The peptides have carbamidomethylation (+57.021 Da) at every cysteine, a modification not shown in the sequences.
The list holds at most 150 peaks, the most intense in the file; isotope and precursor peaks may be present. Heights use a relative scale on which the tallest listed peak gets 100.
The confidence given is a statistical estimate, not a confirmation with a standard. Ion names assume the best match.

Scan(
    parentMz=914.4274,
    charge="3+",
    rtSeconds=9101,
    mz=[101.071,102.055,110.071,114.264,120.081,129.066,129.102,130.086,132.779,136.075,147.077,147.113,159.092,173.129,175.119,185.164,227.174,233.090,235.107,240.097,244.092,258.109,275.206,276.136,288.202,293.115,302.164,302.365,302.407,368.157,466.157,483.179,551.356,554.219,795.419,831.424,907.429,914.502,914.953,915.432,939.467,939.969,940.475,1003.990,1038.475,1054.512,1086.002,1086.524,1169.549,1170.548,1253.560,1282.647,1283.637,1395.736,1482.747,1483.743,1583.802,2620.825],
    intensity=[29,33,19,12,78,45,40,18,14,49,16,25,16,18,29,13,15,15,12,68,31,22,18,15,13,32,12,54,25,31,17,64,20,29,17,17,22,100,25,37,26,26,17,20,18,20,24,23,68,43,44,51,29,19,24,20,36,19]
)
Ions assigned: 120.081 -> F immonium, 240.097 -> b2-18, 1169.549 -> y9, 483.179 -> b4-18, 1282.647 -> y10, 136.075 -> Y immonium, 1170.548 -> y9 13C, 129.102 -> y1-18, 1583.802 -> y13, 102.055 -> a1, 293.115 -> internal-YE, 368.157 -> b3-18, 244.092 -> internal-QD, 101.071 -> Q immonium, 554.219 -> b5-18, 1283.637 -> y10 13C, 939.969 -> y15^2 13C, 939.467 -> y15^2, 147.113 -> y1, 1482.747 -> y12, 258.109 -> b2, 1483.743 -> y12 13C, 1003.990 -> y16^2, 551.356 -> y4, 1054.512 -> y8, 1395.736 -> y11, 275.206 -> y2, 130.086 -> y1-17, 940.475 -> y15^2 13C2, 795.419 -> y6, 227.174 -> internal-LI, 235.107 -> internal-AY
Hits:
1) EQQDAYEFFTSLIDQMDEYLKK | near certain
Chemical formula: C123H181N27O42S
Explained intensity: 61%
Cleavages seen: 13 of 21
Observed mass: 2740.260 Da
Order taken from the database: E1-Q2, Q3-Y6, Q15-M16, D17-E18, Y19-L20

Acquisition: Species in the dataset: Mus musculus and Rattus norvegicus. The sample: material: brain membrane fraction; treatment: none (input membranes); method: Q Exactive HF-X, HCD top25. Peptides were produced with trypsin as the protease. Fragmented using HCD.